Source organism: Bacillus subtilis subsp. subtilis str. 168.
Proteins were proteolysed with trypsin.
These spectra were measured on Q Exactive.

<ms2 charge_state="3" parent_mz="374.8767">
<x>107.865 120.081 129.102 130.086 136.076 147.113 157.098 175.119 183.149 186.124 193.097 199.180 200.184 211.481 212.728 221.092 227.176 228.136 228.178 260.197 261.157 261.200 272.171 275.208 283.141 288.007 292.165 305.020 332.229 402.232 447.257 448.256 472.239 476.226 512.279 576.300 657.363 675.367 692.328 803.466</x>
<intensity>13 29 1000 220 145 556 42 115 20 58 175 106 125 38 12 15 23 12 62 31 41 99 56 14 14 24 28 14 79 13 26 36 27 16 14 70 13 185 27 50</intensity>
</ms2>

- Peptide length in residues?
  Its length is 10 residues.

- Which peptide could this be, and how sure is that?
  VGYKVEDGKK
Estimated confidence: 99%
Competing matches: none close

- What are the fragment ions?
  129.102 a2; 147.113 y1; 130.086 y1-17; 675.367 y6; 193.097 internal GY-28; 136.076 imm Y; 332.229 y3; 576.300 y5; 186.124 internal GK; 803.466 y7; 157.098 b2; 448.256 b4; 292.165 a3; 472.239 internal KVED; 447.257 y4; 221.092 internal GY; 275.208 y2; 512.279 y9^2; 402.232 y7^2; 657.363 y6-18

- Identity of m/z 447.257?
  The ion at m/z 447.257 is y4, corresponding to the last 4 residues (DGKK), charge 1+.

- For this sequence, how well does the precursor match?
  The theoretical m/z is 374.8766, which gives an error of +0.2 ppm.